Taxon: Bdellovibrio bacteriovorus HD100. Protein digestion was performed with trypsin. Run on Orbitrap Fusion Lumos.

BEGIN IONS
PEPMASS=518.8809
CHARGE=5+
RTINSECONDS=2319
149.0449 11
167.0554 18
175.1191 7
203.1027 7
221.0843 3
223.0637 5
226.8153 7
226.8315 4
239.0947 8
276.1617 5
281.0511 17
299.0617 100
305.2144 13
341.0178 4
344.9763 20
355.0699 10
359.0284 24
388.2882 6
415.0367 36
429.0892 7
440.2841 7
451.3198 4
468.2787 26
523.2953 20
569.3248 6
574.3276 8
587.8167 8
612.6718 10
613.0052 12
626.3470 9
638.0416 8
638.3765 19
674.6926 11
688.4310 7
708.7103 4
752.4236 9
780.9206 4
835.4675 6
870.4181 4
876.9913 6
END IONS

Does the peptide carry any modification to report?
Yes - a TMTpro tag on the N-terminus and a TMTpro tag on K7.

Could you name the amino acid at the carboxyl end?
Arginine, symbol R.

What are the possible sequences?
[TMTpro]-YTGEDNK[TMTpro]EHRPVMLHR 0.99

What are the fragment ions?
- y1 +R, 175.1191
- y6, 752.4236
- y8 2+ +HR, 523.2953
- y9 2+ +E, 587.8167
- y11 3+ +NK[TMTpro], 574.3276
- y12 3+ +D, 612.6718
- y14 3+ +GE, 674.6926
- b1 +[TMTpro]-Y, 468.2787
- b2 +T, 569.3248
- b3 +G, 626.3470
- b5 +ED, 870.4181
- a1, 440.2841
- cleaved tag, 305.2144
- y12 3+ iso1, 613.0052

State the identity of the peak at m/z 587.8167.
The ion y9 2+ gives the peak at m/z 587.8167; it corresponds to the last 9 residues (EHRPVMLHR), charge 2+.

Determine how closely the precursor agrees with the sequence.
By calculation the m/z is 518.8819, which means an error of -1.9 ppm.

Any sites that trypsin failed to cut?
The sequence shows 1: after K7.

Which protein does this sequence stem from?
Threonine--tRNA ligase (thrS, Q6MML0), residues 505 to 520.